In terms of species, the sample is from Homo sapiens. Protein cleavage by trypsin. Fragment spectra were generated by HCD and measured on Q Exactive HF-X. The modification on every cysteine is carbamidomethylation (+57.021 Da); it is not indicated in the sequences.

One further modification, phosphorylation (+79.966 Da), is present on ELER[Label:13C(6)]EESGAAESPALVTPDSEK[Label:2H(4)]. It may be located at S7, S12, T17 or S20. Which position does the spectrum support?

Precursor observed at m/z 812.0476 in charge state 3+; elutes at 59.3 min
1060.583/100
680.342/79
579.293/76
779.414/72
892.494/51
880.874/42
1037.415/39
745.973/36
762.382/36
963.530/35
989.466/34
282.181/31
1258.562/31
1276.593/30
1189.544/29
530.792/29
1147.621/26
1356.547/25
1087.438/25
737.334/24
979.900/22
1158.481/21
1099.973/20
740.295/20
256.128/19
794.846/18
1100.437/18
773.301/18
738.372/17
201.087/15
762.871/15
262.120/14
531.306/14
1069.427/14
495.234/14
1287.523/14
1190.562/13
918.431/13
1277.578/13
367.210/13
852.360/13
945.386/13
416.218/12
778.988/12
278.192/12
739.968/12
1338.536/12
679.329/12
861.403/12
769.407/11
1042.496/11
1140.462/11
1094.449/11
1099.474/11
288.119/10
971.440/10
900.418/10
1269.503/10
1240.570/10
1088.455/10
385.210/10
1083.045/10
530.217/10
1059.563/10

S7, not S12, is consistent with b9 at 1087.438, y11 at 1147.621 and b10 at 1158.481. Take y6 at 680.342, y7 at 779.414 and y10 at 1060.583: this evidence fits S7 and not T17. The ion evidence from y5 at 579.293, y6 at 680.342 and y10 at 1060.583 matches a modified S7 and not a modification on S20. The peptide is ELER[Label:13C(6)]EES[Phospho]GAAESPALVTPDSEK[Label:2H(4)]; the site is S7.

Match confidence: confident
Fragment assignments: y3 at 367.210; y5 at 579.293; y6 at 680.342; y7 at 779.414; y8 at 892.494; y9 at 963.530; y10 at 1060.583; y10 2+ at 530.792; y11 at 1147.621; y15 2+ at 738.372; b9 at 1087.438; b10 at 1158.481; b11 at 1287.523; y7-NH3 at 762.382; b7-H3PO4 at 861.403; b8-H3PO4 at 918.431; b9-H3PO4 at 989.466; b9-H2O at 1069.427; b9-H3PO4 2+ at 495.234; b10-H2O at 1140.462; b11-H3PO4 at 1189.544; b11-H2O at 1269.503; b12-H3PO4 at 1276.593; b12-H2O at 1356.547; int. AE at 201.087; int. SPA at 256.128; int. PAL at 282.181; int. AES at 288.119